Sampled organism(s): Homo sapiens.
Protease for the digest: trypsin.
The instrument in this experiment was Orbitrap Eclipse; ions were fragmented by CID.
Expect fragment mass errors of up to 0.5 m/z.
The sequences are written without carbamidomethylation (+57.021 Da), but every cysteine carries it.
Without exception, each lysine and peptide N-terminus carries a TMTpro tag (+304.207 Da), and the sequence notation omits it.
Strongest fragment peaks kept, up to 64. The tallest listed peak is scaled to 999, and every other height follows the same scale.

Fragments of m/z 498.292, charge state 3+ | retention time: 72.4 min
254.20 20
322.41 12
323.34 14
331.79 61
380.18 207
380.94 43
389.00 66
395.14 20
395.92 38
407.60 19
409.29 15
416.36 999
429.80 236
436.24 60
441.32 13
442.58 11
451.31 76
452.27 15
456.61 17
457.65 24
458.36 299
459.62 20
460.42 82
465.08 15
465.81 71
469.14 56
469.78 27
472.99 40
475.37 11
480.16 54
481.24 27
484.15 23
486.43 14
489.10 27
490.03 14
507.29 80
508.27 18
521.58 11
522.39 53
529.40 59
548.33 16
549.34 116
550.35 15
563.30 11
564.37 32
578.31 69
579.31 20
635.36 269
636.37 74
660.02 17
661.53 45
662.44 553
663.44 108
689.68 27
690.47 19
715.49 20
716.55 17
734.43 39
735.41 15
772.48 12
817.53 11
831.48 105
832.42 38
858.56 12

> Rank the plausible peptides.
MILPVGAANFR
Match confidence: high, 99%
Not ruled out: n/a

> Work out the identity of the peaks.
| m/z | ion |
|---|---|
| 507.29 | y4 |
| 578.31 | y5 |
| 635.36 | y6 |
| 734.43 | y7 |
| 831.48 | y8 |
| 416.36 | y8^2 |
| 472.99 | y9^2 |
| 549.34 | b2 |
| 662.44 | b3 |
| 380.18 | b4^2 |
| 429.80 | b5^2 |
| 458.36 | b6^2 |
| 508.27 | y4 iso1 |
| 550.35 | b2 iso1 |
| 579.31 | y5 iso1 |
| 636.37 | y6 iso1 |
| 663.44 | b3 iso1 |
| 735.41 | y7 iso1 |
| 832.42 | y8 iso1 |

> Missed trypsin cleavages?
No missed sites.

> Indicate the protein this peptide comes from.
Alpha-enolase (ENO1, P06733), residues 169 to 179.

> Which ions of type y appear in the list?
y4, y5, y6, y7, y8 and y9.

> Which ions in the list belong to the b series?
b2, b3, b4, b5 and b6.